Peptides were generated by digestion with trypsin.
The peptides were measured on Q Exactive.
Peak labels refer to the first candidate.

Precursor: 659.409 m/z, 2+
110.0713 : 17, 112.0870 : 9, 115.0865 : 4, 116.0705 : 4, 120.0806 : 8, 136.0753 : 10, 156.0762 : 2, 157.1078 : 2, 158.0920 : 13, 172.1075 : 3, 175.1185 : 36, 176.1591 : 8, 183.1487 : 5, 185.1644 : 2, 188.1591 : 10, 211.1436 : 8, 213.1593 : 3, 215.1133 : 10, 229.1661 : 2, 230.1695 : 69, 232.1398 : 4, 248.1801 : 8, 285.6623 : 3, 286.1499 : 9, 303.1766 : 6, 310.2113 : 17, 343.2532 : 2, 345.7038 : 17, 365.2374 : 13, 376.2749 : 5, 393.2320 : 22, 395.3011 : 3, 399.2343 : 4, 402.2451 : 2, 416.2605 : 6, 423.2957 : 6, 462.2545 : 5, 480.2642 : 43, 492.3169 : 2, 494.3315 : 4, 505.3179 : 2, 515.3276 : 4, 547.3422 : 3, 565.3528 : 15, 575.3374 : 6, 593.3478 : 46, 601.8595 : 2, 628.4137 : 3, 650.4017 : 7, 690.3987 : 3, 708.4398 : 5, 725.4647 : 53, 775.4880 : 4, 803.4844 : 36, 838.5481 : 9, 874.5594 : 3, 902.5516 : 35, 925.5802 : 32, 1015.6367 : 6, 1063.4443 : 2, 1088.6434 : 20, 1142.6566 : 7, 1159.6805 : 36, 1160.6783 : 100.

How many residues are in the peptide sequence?
10 residues long.

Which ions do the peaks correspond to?
  175.12 y1
  232.14 y2
  303.18 y3
  416.26 y4
  515.33 y5
  628.41 y6
  725.46 y7
  838.55 y8
  925.58 y9
  393.23 b1
  480.26 b2
  593.35 b3
  690.40 b4
  803.48 b5
  902.55 b6
  1015.64 b7
  157.11 y1-H2O
  158.09 y1-NH3
  215.11 y2-NH3
  286.15 y3-NH3
  399.23 y4-NH3
  708.44 y7-NH3
  462.25 b2-H2O
  575.34 b3-H2O
  365.24 a1
  565.35 a3
  775.49 a5
  874.56 a6
  650.40 p-H2O++
  183.15 int. IP-CO
  185.16 int. IV-CO
  211.14 int. IP
  213.16 int. IV
  310.21 int. PIV
  423.30 int. IPIV
  494.33 int. PIVIA
  112.09 imm(R-NH3)
  136.08 imm(Y)
  230.17 whole tag

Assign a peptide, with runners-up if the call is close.
[TMT6plex]-YSIPIVIAGR
Certainty: secure, 99%